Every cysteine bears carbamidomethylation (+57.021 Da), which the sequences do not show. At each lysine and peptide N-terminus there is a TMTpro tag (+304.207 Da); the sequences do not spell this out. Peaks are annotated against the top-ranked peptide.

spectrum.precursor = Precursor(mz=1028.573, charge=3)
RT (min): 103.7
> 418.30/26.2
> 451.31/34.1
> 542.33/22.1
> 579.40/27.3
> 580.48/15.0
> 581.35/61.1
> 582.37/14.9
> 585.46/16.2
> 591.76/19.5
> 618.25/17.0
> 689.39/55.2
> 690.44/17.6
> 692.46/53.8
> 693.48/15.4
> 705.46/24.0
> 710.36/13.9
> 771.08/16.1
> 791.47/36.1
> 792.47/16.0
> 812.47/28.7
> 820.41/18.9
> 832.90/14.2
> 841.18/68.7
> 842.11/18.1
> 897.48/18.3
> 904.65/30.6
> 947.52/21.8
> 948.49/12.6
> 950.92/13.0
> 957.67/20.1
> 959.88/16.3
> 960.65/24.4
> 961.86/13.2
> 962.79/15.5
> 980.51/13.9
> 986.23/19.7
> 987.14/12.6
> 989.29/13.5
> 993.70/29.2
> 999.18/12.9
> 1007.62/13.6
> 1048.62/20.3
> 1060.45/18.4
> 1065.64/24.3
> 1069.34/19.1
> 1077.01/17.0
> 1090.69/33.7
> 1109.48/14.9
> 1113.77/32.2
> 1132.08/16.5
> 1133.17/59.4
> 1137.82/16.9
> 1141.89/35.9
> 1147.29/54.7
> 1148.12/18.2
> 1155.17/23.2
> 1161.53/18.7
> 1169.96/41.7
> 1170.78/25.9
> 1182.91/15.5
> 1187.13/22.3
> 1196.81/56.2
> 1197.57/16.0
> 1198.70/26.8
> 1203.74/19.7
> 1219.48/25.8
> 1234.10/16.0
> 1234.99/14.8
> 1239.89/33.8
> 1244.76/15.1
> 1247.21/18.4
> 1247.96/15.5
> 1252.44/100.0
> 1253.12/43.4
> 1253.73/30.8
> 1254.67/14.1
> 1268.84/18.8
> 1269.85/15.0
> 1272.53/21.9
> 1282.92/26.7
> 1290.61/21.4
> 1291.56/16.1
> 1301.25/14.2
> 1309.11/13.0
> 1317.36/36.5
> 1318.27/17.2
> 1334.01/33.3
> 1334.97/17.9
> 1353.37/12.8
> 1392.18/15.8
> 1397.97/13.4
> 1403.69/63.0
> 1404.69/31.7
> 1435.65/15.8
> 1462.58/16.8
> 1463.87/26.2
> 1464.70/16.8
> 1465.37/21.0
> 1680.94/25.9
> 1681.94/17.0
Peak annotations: 451.31 [y1]; 579.40 [y2]; 692.46 [y3]; 791.47 [y4]; 904.65 [y5]; 585.46 [y7++]; 1268.84 [y8]; 1680.94 [y11]; 841.18 [y11++]; 897.48 [y12++]; 1069.34 [y15++]; 1155.17 [y17++]; 1203.74 [y18++]; 1252.44 [y19++]; 1334.01 [y20++]; 418.30 [b1]; 581.35 [b2]; 947.52 [b6]; 1161.53 [b8]; 1290.61 [b9]; 1403.69 [b10]; 1090.69 [b16++]; 1147.29 [b17++]; 1196.81 [b18++]; 1253.12 [b19++]; 1317.36 [b20++]; 582.37 [b2 isotope]; 693.48 [y3 isotope]; 948.49 [b6 isotope]; 1269.85 [y8 isotope]; 1291.56 [b9 isotope]; 1404.69 [b10 isotope]; 1681.94 [y11 isotope]
Peptide call: LYPPGDVDEIPEWVHQLVIQK, 0.99
Mods: only the fixed ones
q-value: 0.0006
Protein match: RNA demethylase ALKBH5 (ALKBH5, Q6P6C2)
Protein positions: 155-175
Measured neutral mass: 3082.697 Da
Stretches of unproven order: G5-D6, V7-D8, P11-W13, H15-Q16

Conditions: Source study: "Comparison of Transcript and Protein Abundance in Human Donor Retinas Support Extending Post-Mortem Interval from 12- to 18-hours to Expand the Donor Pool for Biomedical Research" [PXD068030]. The biological material was derived from Homo sapiens. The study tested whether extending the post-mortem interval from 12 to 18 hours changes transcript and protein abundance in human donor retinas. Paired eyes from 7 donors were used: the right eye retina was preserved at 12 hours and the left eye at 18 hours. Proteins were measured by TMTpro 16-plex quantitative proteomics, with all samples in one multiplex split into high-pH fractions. Recorded for this sample: material: retina (macular punch inferior to fovea); mixed in multiplex: post-mortem interval 12 h and 18 h, 7 donors; fraction: high pH fraction 31% acetonitrile. Cleavage enzyme: trypsin. The peptide ions were fragmented by CID; the mass spectrometer was Orbitrap Eclipse. Low-resolution MS/MS; allow 0.5 m/z on fragment masses.